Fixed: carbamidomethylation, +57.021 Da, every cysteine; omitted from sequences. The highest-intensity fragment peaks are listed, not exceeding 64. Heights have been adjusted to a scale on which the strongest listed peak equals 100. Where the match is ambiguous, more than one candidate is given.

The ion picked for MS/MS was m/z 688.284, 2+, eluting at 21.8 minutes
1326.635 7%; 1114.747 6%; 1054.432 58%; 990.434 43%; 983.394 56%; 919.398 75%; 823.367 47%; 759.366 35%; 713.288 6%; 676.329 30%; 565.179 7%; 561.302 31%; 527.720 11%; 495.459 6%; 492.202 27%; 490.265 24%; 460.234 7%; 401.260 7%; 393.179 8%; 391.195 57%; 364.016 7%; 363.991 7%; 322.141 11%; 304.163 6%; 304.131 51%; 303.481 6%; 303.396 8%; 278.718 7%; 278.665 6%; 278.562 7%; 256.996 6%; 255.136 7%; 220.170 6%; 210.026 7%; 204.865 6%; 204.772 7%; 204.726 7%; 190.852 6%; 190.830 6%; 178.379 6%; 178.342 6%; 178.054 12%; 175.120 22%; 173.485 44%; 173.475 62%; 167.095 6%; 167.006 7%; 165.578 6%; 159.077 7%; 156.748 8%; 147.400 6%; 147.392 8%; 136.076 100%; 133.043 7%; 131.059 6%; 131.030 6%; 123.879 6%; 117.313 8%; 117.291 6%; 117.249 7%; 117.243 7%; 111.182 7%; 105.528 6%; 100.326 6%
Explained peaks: {"imm. C(cam)": 133.043, "imm. Y": 136.076, "b2": 159.077, "y1": 175.120, "b3-H2O": 304.131, "y2": 304.163, "b3": 322.141, "y3": 391.195, "b4": 393.179, "y4": 490.265, "y8^2": 492.202, "y9^2": 527.720, "y5": 561.302, "y6": 676.329, "y7-CH4SO": 759.366, "y7": 823.367, "y8-CH4SO": 919.398, "y8": 983.394, "y9-CH4SO": 990.434, "y9": 1054.432}
Interpretation: GTYACM(ox)DAVSER (high, 99%)
Mods: oxidation on M6 | Elemental formula: C54H86N16O22S2 | Calculated monoisotopic mass: 1374.5544 Da | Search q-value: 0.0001 | Precursor neutral mass: 1374.553 Da | Residues the ladder does not order: G1-T2

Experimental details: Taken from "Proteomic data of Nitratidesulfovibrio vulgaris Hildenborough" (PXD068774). Species sampled: Nitratidesulfovibrio vulgaris str. Hildenborough. The sample: strain: Hildenborough DSM 644; material: whole cell pellet; treatment: no sulfamethoxazole; dose: 0 µM; medium: hydrogen, acetate, sulfate; time: day 31, late stationary phase; extract: tryptic digest of crude extract. Digestion: trypsin. Instrument: Orbitrap Fusion, HCD.